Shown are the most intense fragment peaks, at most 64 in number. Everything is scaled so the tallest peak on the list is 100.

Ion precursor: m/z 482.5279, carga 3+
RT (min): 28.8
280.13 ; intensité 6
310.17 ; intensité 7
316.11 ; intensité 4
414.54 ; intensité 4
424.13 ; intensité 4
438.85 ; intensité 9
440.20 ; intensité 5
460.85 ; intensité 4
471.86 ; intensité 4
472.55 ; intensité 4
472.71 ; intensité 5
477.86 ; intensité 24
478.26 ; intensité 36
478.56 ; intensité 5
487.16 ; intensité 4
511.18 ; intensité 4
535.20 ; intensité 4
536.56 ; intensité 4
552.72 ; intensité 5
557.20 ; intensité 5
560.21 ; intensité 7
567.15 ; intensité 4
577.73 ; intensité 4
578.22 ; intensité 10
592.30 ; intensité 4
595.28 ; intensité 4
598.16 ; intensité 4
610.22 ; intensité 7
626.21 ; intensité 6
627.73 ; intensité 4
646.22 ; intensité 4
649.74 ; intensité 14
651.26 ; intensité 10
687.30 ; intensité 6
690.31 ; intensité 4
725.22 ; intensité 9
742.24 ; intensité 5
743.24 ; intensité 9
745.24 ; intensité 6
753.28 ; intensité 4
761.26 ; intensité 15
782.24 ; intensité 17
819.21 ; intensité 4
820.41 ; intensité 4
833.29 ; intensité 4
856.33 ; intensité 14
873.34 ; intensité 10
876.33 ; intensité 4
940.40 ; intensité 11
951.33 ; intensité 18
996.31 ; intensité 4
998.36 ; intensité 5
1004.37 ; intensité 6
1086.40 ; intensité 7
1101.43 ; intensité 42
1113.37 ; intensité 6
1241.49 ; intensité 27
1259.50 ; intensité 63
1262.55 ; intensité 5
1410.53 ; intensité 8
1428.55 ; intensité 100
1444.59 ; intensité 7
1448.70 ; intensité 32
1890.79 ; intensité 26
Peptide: no confident match

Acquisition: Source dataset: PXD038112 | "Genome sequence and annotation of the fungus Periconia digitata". Species: Periconia digitata. Recorded for this sample: strain: Y3 (CNCM I-4278); material: mycelium. Digestion protease: trypsin. Measurements were performed with timsTOF Pro as the instrument.